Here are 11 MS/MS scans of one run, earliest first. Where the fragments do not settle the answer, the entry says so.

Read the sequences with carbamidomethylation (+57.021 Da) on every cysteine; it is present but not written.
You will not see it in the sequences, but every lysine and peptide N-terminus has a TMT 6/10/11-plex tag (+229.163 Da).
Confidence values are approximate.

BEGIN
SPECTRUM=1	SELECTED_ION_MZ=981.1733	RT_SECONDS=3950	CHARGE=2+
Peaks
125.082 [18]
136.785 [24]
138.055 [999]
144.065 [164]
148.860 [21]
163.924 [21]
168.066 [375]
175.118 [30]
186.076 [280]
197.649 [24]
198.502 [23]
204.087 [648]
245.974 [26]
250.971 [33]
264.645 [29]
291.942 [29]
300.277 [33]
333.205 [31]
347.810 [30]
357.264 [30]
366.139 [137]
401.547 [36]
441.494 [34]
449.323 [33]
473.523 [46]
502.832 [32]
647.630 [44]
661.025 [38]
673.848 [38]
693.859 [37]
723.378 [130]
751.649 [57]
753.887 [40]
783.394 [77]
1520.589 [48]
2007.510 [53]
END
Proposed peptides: unidentified
Measured neutral mass: 1960.332 Da

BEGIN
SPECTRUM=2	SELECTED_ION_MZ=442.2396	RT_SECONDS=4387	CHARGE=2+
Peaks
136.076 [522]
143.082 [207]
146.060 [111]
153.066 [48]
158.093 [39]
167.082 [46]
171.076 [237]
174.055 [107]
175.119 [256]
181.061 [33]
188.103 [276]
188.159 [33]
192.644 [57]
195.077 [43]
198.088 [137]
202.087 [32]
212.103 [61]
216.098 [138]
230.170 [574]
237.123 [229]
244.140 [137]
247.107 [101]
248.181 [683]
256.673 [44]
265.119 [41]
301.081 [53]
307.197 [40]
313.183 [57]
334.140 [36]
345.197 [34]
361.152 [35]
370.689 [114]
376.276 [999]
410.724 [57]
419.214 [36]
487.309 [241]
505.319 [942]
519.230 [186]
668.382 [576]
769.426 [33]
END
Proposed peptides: no reliable match
Measured neutral mass: 882.465 Da

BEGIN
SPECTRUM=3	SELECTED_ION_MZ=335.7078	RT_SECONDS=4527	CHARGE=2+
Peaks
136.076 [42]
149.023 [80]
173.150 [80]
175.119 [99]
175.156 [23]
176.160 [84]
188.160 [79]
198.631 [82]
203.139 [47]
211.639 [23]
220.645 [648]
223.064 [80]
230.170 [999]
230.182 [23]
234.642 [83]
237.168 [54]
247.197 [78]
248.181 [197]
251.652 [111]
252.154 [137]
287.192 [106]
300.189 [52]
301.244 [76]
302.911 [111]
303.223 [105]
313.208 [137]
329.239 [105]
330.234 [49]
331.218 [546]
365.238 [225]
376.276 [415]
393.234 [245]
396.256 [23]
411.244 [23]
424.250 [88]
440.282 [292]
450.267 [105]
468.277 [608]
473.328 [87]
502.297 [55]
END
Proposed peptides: no peptide assigned
Measured neutral mass: 669.401 Da

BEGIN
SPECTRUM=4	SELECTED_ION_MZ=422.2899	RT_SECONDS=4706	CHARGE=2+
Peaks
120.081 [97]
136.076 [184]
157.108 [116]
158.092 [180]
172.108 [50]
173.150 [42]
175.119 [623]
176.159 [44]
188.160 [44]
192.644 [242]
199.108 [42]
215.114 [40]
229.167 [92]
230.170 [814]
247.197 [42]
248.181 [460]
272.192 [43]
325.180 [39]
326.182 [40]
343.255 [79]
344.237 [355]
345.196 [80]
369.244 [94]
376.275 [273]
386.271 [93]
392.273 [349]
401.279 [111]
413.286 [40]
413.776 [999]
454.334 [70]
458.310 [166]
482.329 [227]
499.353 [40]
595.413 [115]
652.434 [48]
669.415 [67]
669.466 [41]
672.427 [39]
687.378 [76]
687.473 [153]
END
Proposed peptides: none found
Measured neutral mass: 842.565 Da

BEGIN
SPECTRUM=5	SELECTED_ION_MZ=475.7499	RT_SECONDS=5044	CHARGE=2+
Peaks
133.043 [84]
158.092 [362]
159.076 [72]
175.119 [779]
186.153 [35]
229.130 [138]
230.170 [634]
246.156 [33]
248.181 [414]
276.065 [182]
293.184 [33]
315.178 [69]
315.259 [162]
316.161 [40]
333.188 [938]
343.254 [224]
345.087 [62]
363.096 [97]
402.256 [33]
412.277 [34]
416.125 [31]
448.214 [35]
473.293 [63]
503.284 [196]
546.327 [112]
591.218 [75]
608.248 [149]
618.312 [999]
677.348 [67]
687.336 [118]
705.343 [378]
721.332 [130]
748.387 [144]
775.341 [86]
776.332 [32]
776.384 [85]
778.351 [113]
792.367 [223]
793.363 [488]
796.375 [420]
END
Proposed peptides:
* AAMDSAR - about even, 40%
Measured neutral mass: 949.485 Da
Explained peaks: {"y1": 175.119, "y2": 246.156, "y3": 333.188, "y4": 448.214, "b3": 503.284, "b4": 618.312, "b5": 705.343, "b6": 776.384, "y1-NH3": 158.092, "y2-NH3": 229.130, "y3-H2O": 315.178, "y3-NH3": 316.161, "b5-H2O": 687.336, "a5": 677.348, "a6": 748.387, "int SA": 159.076, "whole tag": 230.170}

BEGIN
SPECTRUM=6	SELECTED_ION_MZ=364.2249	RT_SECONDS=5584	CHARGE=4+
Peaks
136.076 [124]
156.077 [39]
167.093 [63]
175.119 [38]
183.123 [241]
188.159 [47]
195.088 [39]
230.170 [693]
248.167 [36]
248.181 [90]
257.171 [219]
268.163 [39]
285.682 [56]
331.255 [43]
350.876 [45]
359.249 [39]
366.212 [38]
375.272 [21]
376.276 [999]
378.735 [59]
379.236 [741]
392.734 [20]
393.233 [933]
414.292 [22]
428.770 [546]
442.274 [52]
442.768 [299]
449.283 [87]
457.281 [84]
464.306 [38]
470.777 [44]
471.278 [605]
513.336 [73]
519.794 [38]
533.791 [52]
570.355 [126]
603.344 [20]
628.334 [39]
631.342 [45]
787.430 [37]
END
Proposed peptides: not identified
Measured neutral mass: 1452.870 Da

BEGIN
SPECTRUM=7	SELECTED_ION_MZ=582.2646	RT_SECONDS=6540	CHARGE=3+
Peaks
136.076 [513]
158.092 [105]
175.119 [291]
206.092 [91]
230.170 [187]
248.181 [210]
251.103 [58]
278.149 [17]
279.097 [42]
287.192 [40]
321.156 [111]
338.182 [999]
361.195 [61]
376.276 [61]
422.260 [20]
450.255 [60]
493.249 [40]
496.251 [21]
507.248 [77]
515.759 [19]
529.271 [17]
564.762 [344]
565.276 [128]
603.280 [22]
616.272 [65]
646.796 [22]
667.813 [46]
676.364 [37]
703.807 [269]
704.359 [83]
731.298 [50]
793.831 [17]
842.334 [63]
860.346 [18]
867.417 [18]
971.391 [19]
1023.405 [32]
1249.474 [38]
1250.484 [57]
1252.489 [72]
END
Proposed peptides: no confident match
Measured neutral mass: 1743.772 Da

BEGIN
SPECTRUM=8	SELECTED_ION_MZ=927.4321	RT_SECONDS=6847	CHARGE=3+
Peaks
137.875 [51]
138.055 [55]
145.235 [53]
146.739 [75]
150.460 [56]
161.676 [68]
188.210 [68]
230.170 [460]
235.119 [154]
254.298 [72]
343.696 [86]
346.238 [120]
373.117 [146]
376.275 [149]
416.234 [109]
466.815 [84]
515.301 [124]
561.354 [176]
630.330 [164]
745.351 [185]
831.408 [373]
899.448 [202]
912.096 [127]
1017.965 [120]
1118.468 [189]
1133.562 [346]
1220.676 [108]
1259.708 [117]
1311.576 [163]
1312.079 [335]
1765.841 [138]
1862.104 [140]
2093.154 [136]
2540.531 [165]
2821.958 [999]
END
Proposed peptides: not identified
Measured neutral mass: 2779.274 Da

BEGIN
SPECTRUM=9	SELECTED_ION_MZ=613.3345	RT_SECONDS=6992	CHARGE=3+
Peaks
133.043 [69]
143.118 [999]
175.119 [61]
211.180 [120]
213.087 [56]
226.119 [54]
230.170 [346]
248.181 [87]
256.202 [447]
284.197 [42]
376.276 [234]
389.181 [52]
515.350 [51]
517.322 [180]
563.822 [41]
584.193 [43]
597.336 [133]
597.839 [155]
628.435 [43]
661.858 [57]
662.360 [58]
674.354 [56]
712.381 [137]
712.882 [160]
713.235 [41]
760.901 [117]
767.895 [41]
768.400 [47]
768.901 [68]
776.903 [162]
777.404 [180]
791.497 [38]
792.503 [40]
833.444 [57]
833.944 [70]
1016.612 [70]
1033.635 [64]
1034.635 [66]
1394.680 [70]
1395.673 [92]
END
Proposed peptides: unknown
Measured neutral mass: 1836.982 Da

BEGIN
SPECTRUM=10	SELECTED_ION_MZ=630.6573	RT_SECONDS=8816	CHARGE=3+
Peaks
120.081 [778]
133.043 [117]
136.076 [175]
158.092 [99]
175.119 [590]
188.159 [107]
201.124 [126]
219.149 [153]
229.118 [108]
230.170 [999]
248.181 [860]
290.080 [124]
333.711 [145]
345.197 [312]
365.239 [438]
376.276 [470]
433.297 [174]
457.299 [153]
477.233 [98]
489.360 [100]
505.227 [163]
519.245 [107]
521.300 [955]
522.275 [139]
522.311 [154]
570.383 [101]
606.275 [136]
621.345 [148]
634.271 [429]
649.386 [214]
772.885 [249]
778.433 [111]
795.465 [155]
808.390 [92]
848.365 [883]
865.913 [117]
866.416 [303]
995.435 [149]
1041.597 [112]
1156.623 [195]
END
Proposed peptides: no peptide assigned
Measured neutral mass: 1888.950 Da

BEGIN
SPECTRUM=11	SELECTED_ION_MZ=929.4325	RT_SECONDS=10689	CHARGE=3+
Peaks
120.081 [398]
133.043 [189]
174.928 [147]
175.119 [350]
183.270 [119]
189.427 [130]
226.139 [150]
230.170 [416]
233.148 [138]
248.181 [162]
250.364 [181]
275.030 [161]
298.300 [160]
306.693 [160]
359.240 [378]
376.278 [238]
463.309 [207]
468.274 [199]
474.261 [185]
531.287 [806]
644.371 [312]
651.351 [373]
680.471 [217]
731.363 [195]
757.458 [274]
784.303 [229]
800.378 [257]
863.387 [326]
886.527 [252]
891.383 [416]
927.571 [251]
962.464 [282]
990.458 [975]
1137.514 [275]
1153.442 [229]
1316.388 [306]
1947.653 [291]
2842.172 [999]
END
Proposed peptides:
* EGWECVFCGDECTGLLLGDLAR - almost certain, 99%
Cleavages seen: 11 of 21; Measured neutral mass: 2785.276 Da
Explained peaks: {"y1": 175.119, "y3": 359.240, "y4": 474.261, "y5": 531.287, "y6": 644.371, "y7": 757.458, "y9": 927.571, "b4": 731.363, "b5": 891.383, "b6": 990.458, "b7": 1137.514, "a5": 863.387, "a6": 962.464, "imm(F)": 120.081, "imm(C(cam))": 133.043, "whole tag": 230.170}

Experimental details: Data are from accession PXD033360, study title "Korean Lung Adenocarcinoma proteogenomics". In terms of species, the sample is from Homo sapiens. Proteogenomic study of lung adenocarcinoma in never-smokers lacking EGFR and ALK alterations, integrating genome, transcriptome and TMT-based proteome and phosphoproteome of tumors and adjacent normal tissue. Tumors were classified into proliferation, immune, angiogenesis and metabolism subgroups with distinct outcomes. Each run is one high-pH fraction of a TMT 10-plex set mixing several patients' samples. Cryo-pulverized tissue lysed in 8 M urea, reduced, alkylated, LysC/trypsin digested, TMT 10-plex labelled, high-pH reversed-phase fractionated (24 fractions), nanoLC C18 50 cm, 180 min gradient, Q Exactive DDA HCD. Recorded for this sample: material: lung tissue; clinical group: never-smoker lung adenocarcinoma without EGFR or ALK alteration; extract: tryptic peptides, high-pH reversed-phase fraction, global proteome; fraction: 9. The digesting enzyme was trypsin. MS2 spectra: HCD, acquired on Q Exactive.